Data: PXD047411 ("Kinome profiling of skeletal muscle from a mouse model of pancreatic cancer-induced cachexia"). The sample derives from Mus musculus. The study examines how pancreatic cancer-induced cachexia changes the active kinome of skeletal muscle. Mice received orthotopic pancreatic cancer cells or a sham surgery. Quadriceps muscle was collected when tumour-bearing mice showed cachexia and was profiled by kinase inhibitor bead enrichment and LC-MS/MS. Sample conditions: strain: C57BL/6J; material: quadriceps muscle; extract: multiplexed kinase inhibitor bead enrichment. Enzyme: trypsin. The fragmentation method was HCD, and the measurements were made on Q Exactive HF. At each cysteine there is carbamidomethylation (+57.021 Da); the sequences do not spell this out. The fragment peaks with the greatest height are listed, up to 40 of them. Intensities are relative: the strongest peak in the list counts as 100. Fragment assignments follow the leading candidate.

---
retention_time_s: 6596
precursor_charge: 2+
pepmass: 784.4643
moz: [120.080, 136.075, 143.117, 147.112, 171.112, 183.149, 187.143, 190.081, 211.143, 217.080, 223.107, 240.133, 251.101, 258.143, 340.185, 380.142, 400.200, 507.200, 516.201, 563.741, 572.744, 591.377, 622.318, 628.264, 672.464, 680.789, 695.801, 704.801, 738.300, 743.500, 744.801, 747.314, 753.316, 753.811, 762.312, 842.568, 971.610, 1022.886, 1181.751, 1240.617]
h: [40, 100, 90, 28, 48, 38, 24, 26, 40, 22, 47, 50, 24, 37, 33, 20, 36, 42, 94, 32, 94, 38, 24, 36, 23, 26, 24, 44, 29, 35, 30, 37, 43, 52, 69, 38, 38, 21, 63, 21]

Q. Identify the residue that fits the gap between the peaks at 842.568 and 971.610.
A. Observed 129.042, residue mass 129.043, matched to glutamate (E).

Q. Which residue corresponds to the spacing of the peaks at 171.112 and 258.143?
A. Observed 87.031, residue mass 87.032, matched to serine (S).

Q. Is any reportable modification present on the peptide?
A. No, none to report.

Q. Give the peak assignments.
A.
147.112 y1 +K
672.464 y6
743.500 y7 +A
842.568 y8 +V
971.610 y9 +E
1181.751 y11 +PL
591.377 y11++
171.112 b2 +GI
258.143 b3 +S
240.133 b3-H2O
143.117 a2
340.185 int(EPL)

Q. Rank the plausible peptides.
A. GISEPLEVASIVIIK
Probability: 99%

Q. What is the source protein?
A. Titin (Ttn, A2ASS6), residues 32594 to 32608.

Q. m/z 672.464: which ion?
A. The peak at m/z 672.464 is assigned to y6, which represents the last 6 residues (SIVIIK), charge 1+.

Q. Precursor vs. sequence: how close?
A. We calculate m/z 784.4689, so the error is -5.9 ppm.